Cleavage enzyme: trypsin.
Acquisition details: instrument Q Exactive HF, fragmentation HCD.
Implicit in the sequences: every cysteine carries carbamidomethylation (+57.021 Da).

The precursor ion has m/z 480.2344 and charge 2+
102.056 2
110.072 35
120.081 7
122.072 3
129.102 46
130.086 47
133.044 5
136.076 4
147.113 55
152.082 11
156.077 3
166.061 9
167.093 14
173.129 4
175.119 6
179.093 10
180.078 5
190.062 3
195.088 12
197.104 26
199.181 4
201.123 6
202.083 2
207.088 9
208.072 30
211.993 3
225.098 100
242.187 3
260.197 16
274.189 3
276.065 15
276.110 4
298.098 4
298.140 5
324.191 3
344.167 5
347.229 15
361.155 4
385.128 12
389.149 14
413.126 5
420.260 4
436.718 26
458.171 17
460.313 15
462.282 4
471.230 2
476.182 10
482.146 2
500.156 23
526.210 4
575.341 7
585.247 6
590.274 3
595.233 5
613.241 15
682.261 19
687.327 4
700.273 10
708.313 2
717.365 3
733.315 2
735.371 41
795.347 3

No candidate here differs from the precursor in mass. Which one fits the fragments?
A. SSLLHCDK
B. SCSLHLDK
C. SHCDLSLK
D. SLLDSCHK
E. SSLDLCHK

C; SHCDLSLK. Matches (b and y ions) = 2 for A, 3 for B, 12 for C, 3 for D and 2 for E.

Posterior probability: 99%
Peak assignments: {"imm H": 110.07, "y1-H2O": 129.10, "y1-NH3": 130.09, "imm C(cam)": 133.04, "y1": 147.11, "internal LS-CO": 173.13, "a2": 197.10, "internal LS": 201.12, "b2-H2O": 207.09, "b2": 225.10, "y2-H2O": 242.19, "y2": 260.20, "internal CD": 276.07, "internal HC": 298.10, "y3": 347.23, "b3": 385.13, "internal CDL": 389.15, "internal HCD": 413.13, "y7++": 436.72, "y4": 460.31, "precursor-H2O++": 471.23, "internal CDLS": 476.18, "b4-H2O": 482.15, "b4": 500.16, "internal HCDL": 526.21, "y5": 575.34, "a5": 585.25, "b5-H2O": 595.23, "b5": 613.24, "b6-H2O": 682.26, "b6": 700.27, "y6-H2O": 717.37, "y6": 735.37, "b7-H2O": 795.35}